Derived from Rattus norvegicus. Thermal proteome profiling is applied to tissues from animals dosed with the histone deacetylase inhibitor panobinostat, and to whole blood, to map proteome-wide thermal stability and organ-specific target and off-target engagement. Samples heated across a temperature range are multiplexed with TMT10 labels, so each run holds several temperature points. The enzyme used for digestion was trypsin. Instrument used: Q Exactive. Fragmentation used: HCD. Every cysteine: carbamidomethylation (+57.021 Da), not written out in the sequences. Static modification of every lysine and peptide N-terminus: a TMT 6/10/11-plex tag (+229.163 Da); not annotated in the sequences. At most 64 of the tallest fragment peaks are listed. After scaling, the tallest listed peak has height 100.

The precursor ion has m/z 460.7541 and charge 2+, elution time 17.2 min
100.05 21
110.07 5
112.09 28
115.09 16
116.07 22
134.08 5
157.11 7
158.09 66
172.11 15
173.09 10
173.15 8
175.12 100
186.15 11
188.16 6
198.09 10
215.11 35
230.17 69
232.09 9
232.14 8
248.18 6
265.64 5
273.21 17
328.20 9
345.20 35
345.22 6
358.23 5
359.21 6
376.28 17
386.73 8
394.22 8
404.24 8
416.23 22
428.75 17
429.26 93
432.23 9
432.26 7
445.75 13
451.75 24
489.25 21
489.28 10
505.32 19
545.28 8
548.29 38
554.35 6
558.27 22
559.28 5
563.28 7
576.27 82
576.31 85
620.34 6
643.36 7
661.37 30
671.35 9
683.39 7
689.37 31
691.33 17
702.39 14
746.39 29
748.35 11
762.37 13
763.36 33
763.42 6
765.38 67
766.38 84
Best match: DSGSLGR 99%
Modifications: only the fixed ones
Formula: C34[13C]4H66N11[15N]O14
Precursor error: +1.1 ppm
Share of listed intensity explained: 46%
Bond coverage: 6 of 6
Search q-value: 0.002
Protein: AP-3 complex subunit mu-2 (Ap3m2, P53678)
Residues: 284-290
Precursor neutral mass: 919.494 Da
Order not fixed by the main ion series: none
Annotation: Imm-R-NH3 (112.09) | y1-H2O+ (157.11) | y1-NH3+ (158.09) | y1+ (175.12) | y2-NH3+ (215.11) | cleaved tag (230.17) | int SGS (232.09) | y2+ (232.14) | y3-NH3+ (328.20) | b1+ (345.20) | y3+ (345.22) | a2+ (404.24) | b2+ (432.23) | y4+ (432.26) | p-H2O++ (451.75) | b3+ (489.25) | y5+ (489.28) | b4-H2O+ (558.27) | y6-NH3+ (559.28) | y6+ (576.31) | a5+ (661.37) | b5-H2O+ (671.35) | b5+ (689.37) | b6+ (746.39)